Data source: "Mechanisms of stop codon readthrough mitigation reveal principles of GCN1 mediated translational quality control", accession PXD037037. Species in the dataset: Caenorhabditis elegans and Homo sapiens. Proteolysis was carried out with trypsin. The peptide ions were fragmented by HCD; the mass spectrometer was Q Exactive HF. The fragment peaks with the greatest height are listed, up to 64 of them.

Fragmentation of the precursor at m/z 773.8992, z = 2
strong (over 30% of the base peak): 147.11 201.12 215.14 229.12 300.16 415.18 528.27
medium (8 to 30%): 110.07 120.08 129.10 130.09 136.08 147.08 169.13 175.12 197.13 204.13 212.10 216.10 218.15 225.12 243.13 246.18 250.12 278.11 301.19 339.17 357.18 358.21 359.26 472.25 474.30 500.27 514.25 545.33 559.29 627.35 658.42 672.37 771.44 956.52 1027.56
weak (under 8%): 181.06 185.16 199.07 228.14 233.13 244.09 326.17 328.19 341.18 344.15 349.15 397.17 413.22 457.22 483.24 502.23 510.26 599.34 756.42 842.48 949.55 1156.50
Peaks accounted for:
* 147.11 = y1 +K
* 358.21 = y3 +PN
* 472.25 = y4 +N
* 559.29 = y5 +S
* 672.37 = y6 +L
* 771.44 = y7 +V
* 842.48 = y8 +A
* 956.52 = y9 +N
* 1027.56 = y10 +A
* 243.13 = b2 +EI
* 357.18 = b3 +N
* 129.10 = y1-H2O
* 130.09 = y1-NH3
* 341.18 = y3-NH3
* 225.12 = b2-H2O
* 339.17 = b3-H2O
* 502.23 = b4-H2O
* 215.14 = a2
* 349.15 = internal NYA
* 136.08 = immonium Y
Suggested sequence: EINYANAVLSNPNK (high)
Protein match: J domain-containing protein (dnj-14, E5QCE7) | Observed mass: 1545.784 Da | Stretches of unproven order: E1-I2, P12-N13